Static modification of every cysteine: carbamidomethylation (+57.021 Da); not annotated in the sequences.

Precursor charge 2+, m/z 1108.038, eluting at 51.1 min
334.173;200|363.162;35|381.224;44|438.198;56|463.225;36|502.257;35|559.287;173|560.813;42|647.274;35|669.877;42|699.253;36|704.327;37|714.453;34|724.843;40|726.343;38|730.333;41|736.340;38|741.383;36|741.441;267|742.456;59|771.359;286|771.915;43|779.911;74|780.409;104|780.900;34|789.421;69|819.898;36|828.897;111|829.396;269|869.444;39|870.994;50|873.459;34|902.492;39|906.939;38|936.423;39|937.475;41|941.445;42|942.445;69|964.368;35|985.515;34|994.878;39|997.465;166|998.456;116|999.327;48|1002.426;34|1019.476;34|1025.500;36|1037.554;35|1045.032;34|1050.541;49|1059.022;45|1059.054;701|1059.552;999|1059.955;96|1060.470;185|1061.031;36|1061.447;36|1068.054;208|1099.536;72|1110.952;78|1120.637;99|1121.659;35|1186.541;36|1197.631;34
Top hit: MVIQLRPGRS(ph)PEPDGPAPAF
Reliability: 90%
Calculated mass: 2214.0657 Da | Backbone bonds with an ion: 7 of 19 | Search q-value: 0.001 | Protein: Centrosomal protein of 170 kDa protein B (CEP170B, Q9Y4F5) | Residues: 844-863 | Organism: Homo sapiens | Termini: one end was not made by the enzyme | Order not fixed by the main ion series: M1-R6, P7-S10, P11-E12, P13-D14, P16-A17, P18-A19
Fragment matches:
334.173  y3
502.257  y5
559.287  y6
771.359  y8
997.465  y10
741.441  b6
828.897  b14 2+
941.445  b17 2+
1025.500  b19 2+
1120.637  b10-H3PO4
560.813  b10-H3PO4 2+
779.911  b14-H3PO4 2+
819.898  b14-H2O 2+
1059.054  parent-H3PO4 2+
1099.536  parent-NH3 2+
438.198  PDGPA internal
780.409  b14-H3PO4 2+ isotope
1059.552  parent-H3PO4 2+ isotope

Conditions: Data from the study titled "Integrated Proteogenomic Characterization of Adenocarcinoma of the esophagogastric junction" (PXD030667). The sample is from Homo sapiens. The protease here was trypsin. The mass spectrometer used for acquisition was autoflex.